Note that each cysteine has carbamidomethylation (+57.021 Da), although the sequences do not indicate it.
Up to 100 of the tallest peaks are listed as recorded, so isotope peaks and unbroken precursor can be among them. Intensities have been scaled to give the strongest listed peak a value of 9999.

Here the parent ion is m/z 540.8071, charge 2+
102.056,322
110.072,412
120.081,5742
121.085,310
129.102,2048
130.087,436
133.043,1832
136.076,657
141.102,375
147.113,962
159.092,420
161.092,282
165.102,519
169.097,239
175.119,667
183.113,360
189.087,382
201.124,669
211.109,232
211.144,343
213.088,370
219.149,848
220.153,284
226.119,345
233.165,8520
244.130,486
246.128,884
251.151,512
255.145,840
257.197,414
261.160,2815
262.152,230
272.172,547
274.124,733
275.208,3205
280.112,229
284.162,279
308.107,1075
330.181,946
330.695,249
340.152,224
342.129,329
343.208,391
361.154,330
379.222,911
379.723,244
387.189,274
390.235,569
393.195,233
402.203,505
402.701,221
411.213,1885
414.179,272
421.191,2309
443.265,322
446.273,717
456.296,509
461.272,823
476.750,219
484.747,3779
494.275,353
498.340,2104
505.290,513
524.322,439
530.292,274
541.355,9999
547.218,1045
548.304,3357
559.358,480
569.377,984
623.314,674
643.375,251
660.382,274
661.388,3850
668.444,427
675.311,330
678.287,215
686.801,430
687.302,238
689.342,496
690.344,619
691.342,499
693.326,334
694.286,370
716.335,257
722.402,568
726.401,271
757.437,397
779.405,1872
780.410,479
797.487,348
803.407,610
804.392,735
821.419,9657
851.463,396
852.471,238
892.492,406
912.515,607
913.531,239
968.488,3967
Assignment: APDEVLLAPR
Match confidence: 90%
Precursor error: +2.0 ppm
Explained intensity: 6%
Backbone bonds with an ion: 9 of 9
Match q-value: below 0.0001
Protein: Adenosine 3'-phospho 5'-phosphosulfate transporter 1 (Slc35b2, Q91ZN5)
Position in protein: 88-97
Taxon: Mus musculus
Measured neutral mass: 1079.600 Da
Residues whose order the peaks leave open: none
Identified fragments: imm. E = 102.056, a(2) = 141.102, b(2) = 169.097, y(1) = 175.119, y(2)-NH3 = 255.145, y(2) = 272.172, y(3) = 343.208, y(4) = 456.296, y(9)^2+ = 505.290, y(5) = 569.377, y(6) = 668.444, y(7) = 797.487, y(8) = 912.515

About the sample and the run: This one is from Mus musculus. The digesting enzyme was trypsin. Instrument and fragmentation method: Q Exactive HF-X, HCD.